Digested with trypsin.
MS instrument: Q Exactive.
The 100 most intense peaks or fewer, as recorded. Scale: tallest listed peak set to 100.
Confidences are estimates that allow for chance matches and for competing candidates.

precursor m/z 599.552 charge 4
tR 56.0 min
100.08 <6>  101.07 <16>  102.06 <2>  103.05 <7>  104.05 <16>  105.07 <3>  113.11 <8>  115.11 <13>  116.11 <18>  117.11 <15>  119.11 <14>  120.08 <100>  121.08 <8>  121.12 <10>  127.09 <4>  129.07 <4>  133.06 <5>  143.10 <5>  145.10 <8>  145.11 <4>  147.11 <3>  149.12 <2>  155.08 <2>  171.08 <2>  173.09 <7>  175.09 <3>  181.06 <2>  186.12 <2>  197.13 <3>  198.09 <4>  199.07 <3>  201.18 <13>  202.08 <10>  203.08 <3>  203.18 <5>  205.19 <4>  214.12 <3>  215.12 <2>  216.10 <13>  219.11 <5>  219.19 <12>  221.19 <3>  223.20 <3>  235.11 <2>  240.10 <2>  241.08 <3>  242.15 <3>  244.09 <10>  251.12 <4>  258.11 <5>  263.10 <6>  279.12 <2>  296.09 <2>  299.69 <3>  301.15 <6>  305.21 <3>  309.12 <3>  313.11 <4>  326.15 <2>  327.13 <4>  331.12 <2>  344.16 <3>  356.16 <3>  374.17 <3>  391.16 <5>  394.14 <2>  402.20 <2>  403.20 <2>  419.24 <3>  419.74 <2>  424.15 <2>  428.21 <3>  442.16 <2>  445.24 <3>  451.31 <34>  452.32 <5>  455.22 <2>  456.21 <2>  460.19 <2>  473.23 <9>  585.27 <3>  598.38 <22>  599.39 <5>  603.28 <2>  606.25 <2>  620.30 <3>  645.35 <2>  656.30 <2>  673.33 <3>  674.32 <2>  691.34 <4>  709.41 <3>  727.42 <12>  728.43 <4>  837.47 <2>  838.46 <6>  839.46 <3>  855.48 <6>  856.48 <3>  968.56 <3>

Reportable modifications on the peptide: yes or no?
Yes. Present: an iTRAQ 8-plex tag on K18.

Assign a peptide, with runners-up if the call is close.
ATSNVFAMFDQSQIQEFK[iTRAQ8plex]
Certainty: 99%

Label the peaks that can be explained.
101.07 (imm Q), 102.06 (imm E), 104.05 (imm M), 113.11 (reporter ion), 115.11 (reporter ion), 116.11 (reporter ion), 117.11 (reporter ion), 119.11 (reporter ion), 121.12 (reporter ion), 145.10 (a2), 155.08 (b2-H2O), 173.09 (b2), 299.69 (y2++), 301.15 (SNV internal), 305.21 (intact tag), 313.11 (DQS-H2O internal), 326.15 (QSQ-H2O internal), 331.12 (DQS internal), 344.16 (QSQ internal), 356.16 (b4-H2O), 374.17 (b4), 391.16 (FDQ internal), 394.14 (MFD internal), 402.20 (TSNV internal), 419.24 (y4-H2O++), 419.74 (y4-H2O++ isotope), 445.24 (a5), 451.31 (y1), 452.32 (y1 isotope), 455.22 (b5-H2O), 456.21 (b5-NH3), 473.23 (b5), 603.28 (b6-NH3), 620.30 (b6), 673.33 (b7-H2O), 674.32 (b7-NH3), 691.34 (b7), 709.41 (y3-H2O), 727.42 (y3), 728.43 (y3 isotope), 837.47 (y4-H2O), 838.46 (y4-NH3), 839.46 (y4-NH3 isotope), 855.48 (y4), 856.48 (y4 isotope), 968.56 (y5)

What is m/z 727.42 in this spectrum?
m/z 727.42 is identified as y3, representing the last 3 residues (EFK), charge 1+.

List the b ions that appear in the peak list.
b2, b4, b5, b6 and b7.